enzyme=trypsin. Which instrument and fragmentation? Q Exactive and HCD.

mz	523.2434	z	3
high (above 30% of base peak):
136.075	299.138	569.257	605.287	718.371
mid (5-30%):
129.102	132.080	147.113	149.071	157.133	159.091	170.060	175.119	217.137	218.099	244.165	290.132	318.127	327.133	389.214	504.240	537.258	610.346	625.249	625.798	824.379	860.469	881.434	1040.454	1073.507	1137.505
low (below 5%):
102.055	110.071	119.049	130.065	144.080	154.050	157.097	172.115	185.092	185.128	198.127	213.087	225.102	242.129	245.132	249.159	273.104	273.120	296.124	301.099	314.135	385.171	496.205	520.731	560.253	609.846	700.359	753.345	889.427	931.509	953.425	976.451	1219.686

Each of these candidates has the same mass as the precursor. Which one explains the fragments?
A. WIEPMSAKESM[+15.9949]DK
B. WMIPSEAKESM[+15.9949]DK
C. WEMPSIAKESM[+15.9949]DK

The answer is B, WMIPSEAKESM[+15.9949]DK. Matched b and y ion counts: 5 for A, 12 for B and 5 for C.

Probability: 99%
Matched peaks:
102.055: Imm-E
129.102: y1-18
147.113: y1
159.091: Imm-W
290.132: a2
318.127: b2
496.205: y4
520.731: y9(2+)
537.258: y10-64(2+)
560.253: y10-18(2+)
569.257: y10(2+)
625.249: y5
625.798: y11(2+)
753.345: y6
824.379: y7
889.427: y8-64
953.425: y8
976.451: y9-64
1040.454: y9
1073.507: y10-64
1137.505: y10